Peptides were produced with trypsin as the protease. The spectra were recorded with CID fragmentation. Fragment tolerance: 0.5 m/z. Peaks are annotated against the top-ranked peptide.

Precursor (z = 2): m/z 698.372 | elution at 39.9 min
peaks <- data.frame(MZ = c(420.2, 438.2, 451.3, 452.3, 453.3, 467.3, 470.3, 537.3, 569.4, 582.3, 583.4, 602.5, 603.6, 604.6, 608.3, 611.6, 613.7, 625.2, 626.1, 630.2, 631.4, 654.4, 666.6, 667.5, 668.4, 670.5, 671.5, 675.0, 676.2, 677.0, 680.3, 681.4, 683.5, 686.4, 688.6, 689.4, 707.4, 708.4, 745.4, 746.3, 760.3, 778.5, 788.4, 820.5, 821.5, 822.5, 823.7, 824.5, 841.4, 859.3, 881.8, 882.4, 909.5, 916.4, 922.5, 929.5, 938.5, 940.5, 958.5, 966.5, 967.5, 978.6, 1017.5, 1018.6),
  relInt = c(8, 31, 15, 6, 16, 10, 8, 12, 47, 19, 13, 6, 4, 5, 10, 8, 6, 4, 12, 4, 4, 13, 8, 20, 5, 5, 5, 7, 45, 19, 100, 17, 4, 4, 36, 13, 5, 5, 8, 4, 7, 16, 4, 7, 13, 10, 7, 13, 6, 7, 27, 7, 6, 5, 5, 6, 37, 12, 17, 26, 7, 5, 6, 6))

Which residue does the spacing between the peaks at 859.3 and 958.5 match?
gap=99.2; residue=valine (V); residue mass=99.1

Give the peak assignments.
[(438.2, "y4+"), (537.3, "y5+"), (608.3, "y6+"), (778.5, "y8+"), (909.5, "y9+"), (966.5, "y10+"), (788.4, "b9+"), (859.3, "b10+"), (958.5, "b11+"), (420.2, "y4-H2O+"), (841.4, "b10-H2O+"), (940.5, "b11-H2O+"), (967.5, "y10+ iso1")]

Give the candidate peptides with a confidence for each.
GSTAIGMGIAVPHGK (prob. 99%)

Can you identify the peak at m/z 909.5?
That's y9+ at m/z 909.5, in other words the last 9 residues (MGIAVPHGK), charge 1+.

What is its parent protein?
PTS system, fructose-specific IIC component (SAMN02745229_00588, A0A1M5TQ28, Butyrivibrio fibrisolvens), residues 55 to 69.

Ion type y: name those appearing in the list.
y4, y5, y6, y8, y9 and y10.